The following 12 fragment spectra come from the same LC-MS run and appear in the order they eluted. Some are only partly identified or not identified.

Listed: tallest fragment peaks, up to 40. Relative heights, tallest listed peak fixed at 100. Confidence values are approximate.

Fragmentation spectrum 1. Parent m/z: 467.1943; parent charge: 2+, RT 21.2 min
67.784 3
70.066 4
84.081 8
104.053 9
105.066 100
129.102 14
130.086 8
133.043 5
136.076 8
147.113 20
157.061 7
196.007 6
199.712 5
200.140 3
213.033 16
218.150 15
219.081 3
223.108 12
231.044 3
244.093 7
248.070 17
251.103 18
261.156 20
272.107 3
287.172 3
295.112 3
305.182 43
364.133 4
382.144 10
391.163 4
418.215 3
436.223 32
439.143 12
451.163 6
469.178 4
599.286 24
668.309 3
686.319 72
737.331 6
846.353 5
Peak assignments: {"686.319": "y6", "305.182": "y3", "436.223": "y4", "599.286": "y5", "147.113": "y1", "251.103": "internal SY", "248.070": "b2", "218.150": "y2", "129.102": "y1-H2O", "223.108": "internal SY-CO", "382.144": "internal SYM", "104.053": "imm. M", "136.076": "imm. Y", "84.081": "imm. K-NH3", "130.086": "y1-NH3", "133.043": "imm. C(cam)", "846.353": "y7", "364.133": "internal SYM-H2O", "469.178": "internal SYMS", "219.081": "internal MS", "418.215": "y4-H2O", "200.140": "y2-H2O", "287.172": "y3-H2O", "668.309": "y6-H2O", "295.112": "internal YM"}
Likeliest peptide: SC[Carbamidomethyl]SYMSAK [99%]
Chemical formula: C37H60N10O14S2
Calculated monoisotopic mass: 932.3732 Da
Backbone bonds with an ion: 7 of 7

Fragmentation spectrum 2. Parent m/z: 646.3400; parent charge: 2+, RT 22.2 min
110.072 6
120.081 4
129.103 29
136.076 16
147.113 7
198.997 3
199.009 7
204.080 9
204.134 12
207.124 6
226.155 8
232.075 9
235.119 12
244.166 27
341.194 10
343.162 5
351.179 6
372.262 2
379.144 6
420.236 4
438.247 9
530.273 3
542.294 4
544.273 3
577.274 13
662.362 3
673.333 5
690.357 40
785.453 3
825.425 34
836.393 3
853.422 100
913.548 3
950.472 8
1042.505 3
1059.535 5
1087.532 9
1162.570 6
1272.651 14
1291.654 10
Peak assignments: {"853.422": "b6", "690.357": "b5", "825.425": "y7-H2O", "129.103": "y1-H2O", "136.076": "imm. Y", "577.274": "b4", "204.134": "y2", "235.119": "internal PH", "341.194": "y3", "438.247": "y4", "1087.532": "b8", "950.472": "b7", "147.113": "y1", "207.124": "internal PH-CO", "110.072": "imm. H", "1059.535": "a8", "673.333": "b5-NH3", "420.236": "a3", "836.393": "b6-NH3", "544.273": "b8^2+", "662.362": "a5"}
Likeliest peptide: RYQELYPHGK isolated at M+1 [90%]
Chemical formula: C59H87N17O16
Calculated monoisotopic mass: 1289.6517 Da
Backbone bonds with an ion: 6 of 9

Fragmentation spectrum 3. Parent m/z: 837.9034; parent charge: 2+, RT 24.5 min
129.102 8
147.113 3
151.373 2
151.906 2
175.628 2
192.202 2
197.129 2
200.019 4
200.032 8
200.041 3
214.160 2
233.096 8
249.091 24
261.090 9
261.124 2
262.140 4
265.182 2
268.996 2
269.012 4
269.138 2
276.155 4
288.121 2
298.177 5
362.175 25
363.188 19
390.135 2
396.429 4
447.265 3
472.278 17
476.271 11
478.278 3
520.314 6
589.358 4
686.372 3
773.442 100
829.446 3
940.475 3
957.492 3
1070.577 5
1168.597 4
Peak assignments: {"472.278": "y4", "261.090": "b2", "233.096": "a2", "129.102": "y1-H2O", "1070.577": "y9", "276.155": "y2", "957.492": "y8", "940.475": "y8-NH3", "147.113": "y1", "829.446": "y7", "390.135": "b3"}
Likeliest peptide: MEETNLQN[Deamidated]NKPVEK [50%] or MEETNLQNN[Deamidated]KPVEK [40%]
Localization is not certain.

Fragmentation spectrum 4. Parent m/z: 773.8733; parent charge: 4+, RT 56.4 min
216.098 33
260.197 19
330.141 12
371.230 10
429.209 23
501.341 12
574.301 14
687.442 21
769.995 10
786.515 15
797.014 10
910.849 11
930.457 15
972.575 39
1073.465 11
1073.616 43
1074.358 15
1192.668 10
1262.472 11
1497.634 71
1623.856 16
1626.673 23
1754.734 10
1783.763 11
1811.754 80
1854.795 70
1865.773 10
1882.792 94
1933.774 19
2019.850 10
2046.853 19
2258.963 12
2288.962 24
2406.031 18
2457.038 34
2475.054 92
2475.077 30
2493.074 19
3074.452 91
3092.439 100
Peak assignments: {"1882.792": "b18", "2475.054": "b24-H2O", "1811.754": "b17", "1497.634": "b14", "1854.795": "a18", "1073.616": "y10", "972.575": "y9", "216.098": "b2", "2288.962": "b22-H2O", "429.209": "b4", "1626.673": "b15", "687.442": "y6", "2493.074": "b24", "260.197": "y2", "2406.031": "b23", "786.515": "y7", "501.341": "y4", "330.141": "b3", "1783.763": "a17", "2019.850": "b19", "1192.668": "y11-H2O", "1865.773": "b18-NH3", "1754.734": "b16", "371.230": "y3-NH3"}
Likeliest peptide: NTNVLLGAQNMSTDEQGAHTGEVSVLQLK with a calcium ion in place of two protons (+37.947 Da) (unlocalised) [90%]

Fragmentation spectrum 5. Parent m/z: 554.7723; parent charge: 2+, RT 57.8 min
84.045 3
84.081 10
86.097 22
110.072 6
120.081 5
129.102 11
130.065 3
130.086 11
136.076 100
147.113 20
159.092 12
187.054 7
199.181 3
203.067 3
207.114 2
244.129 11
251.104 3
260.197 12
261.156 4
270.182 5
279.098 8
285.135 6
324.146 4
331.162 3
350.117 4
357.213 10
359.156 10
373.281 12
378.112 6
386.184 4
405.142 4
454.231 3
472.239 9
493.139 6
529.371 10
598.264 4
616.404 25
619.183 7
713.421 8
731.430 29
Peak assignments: {"136.076": "imm. Y", "731.430": "y7", "616.404": "y6", "86.097": "imm. L/I", "147.113": "y1", "260.197": "y2", "373.281": "y3", "129.102": "y1-H2O", "244.129": "internal SGV", "130.086": "y1-NH3", "529.371": "y5", "357.213": "y7-H2O^2+", "359.156": "internal DSGV", "84.081": "imm. K-NH3", "279.098": "internal YD", "713.421": "y7-H2O", "187.054": "a2", "619.183": "b6-H2O", "493.139": "b4", "378.112": "b3", "270.182": "internal GVL", "350.117": "a3", "251.104": "internal YD-CO", "203.067": "internal DS"}
Likeliest peptide: C[Pyro-carbamidomethyl]AYDSGVLIK [70%]

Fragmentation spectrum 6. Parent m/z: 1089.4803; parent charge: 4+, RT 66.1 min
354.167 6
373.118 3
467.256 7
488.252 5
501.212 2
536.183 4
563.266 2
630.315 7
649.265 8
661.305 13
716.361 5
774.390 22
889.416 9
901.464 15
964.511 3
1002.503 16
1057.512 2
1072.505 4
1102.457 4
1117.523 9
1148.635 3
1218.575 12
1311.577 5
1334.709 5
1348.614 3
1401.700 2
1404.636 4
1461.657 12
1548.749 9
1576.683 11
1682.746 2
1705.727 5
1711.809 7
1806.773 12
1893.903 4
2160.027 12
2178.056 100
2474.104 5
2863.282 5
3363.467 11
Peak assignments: {"774.390": "y6", "1002.503": "y8", "661.305": "y5", "1218.575": "y10", "1806.773": "y16", "1461.657": "y13", "1576.683": "y14", "1117.523": "y9", "889.416": "y7", "649.265": "b5", "716.361": "internal PYLNID", "2863.282": "y25", "1705.727": "y15", "488.252": "internal PYLN", "1404.636": "y12", "536.183": "b4", "1102.457": "b19^2+", "373.118": "b3", "1682.746": "y30^2+"}
Likeliest peptide: C[Carbamidomethyl]DPYLNIDPGTMN[Deamidated]PYQHGEVFVTEDGGETDLDLGHYER [60%] or C[Carbamidomethyl]DPYLN[Deamidated]IDPGTMNPYQHGEVFVTEDGGETDLDLGHYER [20%] or C[Carbamidomethyl]DPYLNIDPGTMNPYQHGEVFVTEDGGETDLDLGHYER isolated at M+1 [5%]
A deamidated peptide is hard to tell from a heavier isotope of the unmodified one.

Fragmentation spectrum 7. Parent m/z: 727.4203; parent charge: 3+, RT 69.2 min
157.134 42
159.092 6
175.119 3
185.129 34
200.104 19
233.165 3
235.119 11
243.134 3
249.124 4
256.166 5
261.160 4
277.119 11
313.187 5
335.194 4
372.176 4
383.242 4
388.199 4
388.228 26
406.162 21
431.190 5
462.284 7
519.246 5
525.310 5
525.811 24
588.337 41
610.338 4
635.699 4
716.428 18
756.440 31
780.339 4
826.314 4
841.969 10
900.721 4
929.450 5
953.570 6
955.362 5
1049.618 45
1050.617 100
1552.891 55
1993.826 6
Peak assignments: {"1050.617": "y10 M+1", "1049.618": "y10", "157.134": "a2", "588.337": "y6", "185.129": "b2", "525.811": "y10^2+ M+1", "406.162": "internal FEE", "716.428": "y7", "462.284": "internal PHVK", "519.246": "internal LFEE", "313.187": "internal LAQ", "525.310": "y10^2+", "256.166": "b3", "372.176": "internal EEL", "335.194": "y3"}
Likeliest peptide: ALAQLFEELIPHVKPGVSTK isolated at M+3 [90%]
Chemical formula: C101H165N25O28
Calculated monoisotopic mass: 2176.2256 Da
Backbone bonds with an ion: 6 of 19

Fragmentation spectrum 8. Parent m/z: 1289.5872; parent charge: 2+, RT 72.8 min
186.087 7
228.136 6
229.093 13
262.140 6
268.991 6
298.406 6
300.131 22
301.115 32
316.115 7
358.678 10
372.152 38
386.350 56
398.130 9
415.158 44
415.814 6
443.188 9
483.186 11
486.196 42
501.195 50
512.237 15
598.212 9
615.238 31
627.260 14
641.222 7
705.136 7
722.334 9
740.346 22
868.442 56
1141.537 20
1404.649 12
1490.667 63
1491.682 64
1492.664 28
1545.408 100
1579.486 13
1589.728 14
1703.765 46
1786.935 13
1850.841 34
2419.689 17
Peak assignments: {"1491.682": "y13 M+1", "1490.667": "y13", "868.442": "y7", "1703.765": "y15", "415.158": "b5", "486.196": "b6", "1850.841": "y16", "301.115": "internal GGAD", "615.238": "b7", "300.131": "b4", "740.346": "y6", "1141.537": "y10", "512.237": "y4", "1589.728": "y14", "627.260": "y5", "229.093": "b3", "722.334": "y6-H2O", "186.087": "internal GGA", "316.115": "internal DAE", "262.140": "y2"}
Likeliest peptide: [Carbamyl]-AGGADAELFNVSDFSADKLDSYDK [80%]

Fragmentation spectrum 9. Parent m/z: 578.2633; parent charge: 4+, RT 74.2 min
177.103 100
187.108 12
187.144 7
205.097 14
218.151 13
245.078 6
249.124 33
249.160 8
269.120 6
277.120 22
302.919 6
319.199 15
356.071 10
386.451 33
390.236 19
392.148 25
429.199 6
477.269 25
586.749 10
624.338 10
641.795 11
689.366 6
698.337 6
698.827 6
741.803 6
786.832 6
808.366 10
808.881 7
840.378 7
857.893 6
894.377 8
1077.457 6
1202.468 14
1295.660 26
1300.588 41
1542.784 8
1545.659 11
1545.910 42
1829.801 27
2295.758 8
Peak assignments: {"177.103": "a2", "1300.588": "y12", "249.124": "internal FE-CO", "392.148": "internal FED", "477.269": "y5", "277.120": "internal FE", "390.236": "y4", "319.199": "y3", "205.097": "b2", "218.151": "y2", "187.108": "y4-NH3^2+", "641.795": "y12-H2O^2+", "624.338": "y6", "808.366": "y15^2+", "698.337": "y13-H2O^2+", "245.078": "internal ED", "698.827": "y13-NH3^2+", "857.893": "y16^2+"}
Likeliest peptide: GFFEDVSDLPGLQENFSATAK with a calcium ion in place of two protons (+37.947 Da) (unlocalised) [90%]

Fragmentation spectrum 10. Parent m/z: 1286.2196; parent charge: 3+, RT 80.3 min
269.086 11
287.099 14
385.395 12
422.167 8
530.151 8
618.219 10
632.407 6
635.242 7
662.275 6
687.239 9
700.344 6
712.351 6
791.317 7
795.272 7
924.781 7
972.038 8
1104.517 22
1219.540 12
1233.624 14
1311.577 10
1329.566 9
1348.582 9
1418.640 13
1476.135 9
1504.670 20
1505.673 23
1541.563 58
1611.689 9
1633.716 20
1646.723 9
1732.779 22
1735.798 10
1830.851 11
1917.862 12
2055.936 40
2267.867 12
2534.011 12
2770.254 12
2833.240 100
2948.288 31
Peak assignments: {"2833.240": "y24", "2055.936": "y18", "1505.673": "y13 M+1", "1104.517": "y9", "1732.779": "y15", "1504.670": "y13", "1633.716": "y14", "287.099": "b3", "1219.540": "y10", "269.086": "b3-H2O", "618.219": "b6-NH3", "1348.582": "y11", "1476.135": "b26^2+", "795.272": "b7", "791.317": "y6", "635.242": "b6", "662.275": "y5"}
Likeliest peptide: N[Deamidated]GNYNAC[Carbamidomethyl]INPDC[Carbamidomethyl]EYLHSVVEGVEDTVIERDENE isolated at M+2 [55%] or NGN[Deamidated]YNAC[Carbamidomethyl]INPDC[Carbamidomethyl]EYLHSVVEGVEDTVIERDENE isolated at M+2 [30%]

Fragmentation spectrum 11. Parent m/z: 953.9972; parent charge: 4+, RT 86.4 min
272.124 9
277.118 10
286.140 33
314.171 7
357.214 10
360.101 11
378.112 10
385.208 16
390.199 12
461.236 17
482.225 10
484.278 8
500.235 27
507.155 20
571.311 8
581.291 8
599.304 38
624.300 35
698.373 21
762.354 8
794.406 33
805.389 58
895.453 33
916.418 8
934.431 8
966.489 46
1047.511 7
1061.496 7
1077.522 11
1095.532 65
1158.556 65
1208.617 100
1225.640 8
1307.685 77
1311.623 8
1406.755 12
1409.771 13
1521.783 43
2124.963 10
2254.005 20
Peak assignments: {"1208.617": "b10-NH3", "1158.556": "y10", "805.389": "b14-NH3^2+", "1409.771": "b12", "1225.640": "b10", "762.354": "y6", "1061.496": "y9"}
Likeliest peptide: IENIIREELDAIGC[Carbamidomethyl]LEC[Carbamidomethyl]KPSVVIPGELWQESGR isolated at M+3 [60%]

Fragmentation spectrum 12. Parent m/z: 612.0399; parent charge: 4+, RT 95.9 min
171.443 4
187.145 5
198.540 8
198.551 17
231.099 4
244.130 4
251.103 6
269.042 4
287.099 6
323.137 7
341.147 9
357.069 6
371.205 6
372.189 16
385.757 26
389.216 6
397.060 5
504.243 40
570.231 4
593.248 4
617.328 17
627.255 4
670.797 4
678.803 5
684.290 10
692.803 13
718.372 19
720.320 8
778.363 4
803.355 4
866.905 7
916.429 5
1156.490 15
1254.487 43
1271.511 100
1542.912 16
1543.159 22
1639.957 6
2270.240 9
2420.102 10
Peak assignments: {"1271.511": "b11", "1254.487": "b11-NH3", "504.243": "y4", "718.372": "y6", "617.328": "y5", "372.189": "y3-NH3", "1156.490": "b10", "720.320": "y12-NH3^2+", "866.905": "y14^2+", "371.205": "y3-H2O", "287.099": "b3", "389.216": "y3", "244.130": "y2-NH3", "231.099": "internal TE"}
Likeliest peptide: DNGVEVVYLEDLITETLDQNK and a calcium ion in place of two protons (+37.947 Da), position not fixed by the fragments [40%]

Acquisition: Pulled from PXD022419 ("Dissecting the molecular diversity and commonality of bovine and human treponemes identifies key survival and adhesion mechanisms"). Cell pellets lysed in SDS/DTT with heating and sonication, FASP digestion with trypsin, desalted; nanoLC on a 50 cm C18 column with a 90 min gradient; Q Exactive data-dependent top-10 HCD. Sample conditions: organism: Treponema phagedenis; material: cell pellet. The protein sample was treated with trypsin for digestion. The experiment used Q Exactive as its mass spectrometer.